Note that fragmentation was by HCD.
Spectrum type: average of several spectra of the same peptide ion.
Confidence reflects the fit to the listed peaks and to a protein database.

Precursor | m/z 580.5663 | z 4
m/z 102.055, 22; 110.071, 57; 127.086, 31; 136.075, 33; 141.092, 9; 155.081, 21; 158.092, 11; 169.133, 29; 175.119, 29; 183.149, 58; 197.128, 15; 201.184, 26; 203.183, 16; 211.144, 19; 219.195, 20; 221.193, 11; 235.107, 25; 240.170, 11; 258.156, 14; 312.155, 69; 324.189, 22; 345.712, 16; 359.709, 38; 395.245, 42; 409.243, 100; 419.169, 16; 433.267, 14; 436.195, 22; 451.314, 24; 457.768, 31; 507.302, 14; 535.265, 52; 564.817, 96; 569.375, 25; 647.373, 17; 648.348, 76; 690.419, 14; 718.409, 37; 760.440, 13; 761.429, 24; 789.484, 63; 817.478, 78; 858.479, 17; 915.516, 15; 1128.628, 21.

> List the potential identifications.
{"(itraq8)-RGEAVPVDFEGPILVC(cam)TR": "99%"}

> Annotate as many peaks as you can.
102.055 is E immonium, 127.086 is int. GP-CO, 155.081 is int. GP, 158.092 is y1-NH3, 169.133 is int. VP-CO, 175.119 is y1, 183.149 is int. PI-CO, 197.128 is int. VP, 211.144 is int. PI, 258.156 is y2-H2O, 312.155 is int. PVD, 324.189 is b3^2+, 359.709 is b4^2+, 409.243 is b5^2+, 419.169 is y3-NH3, 436.195 is y3, 457.768 is b6^2+, 507.302 is b7^2+, 535.265 is y4, 564.817 is b8^2+, 647.373 is b3, 648.348 is y5, 690.419 is a4, 718.409 is b4, 761.429 is y6, 789.484 is a5, 817.478 is b5, 858.479 is y7, 1128.628 is b8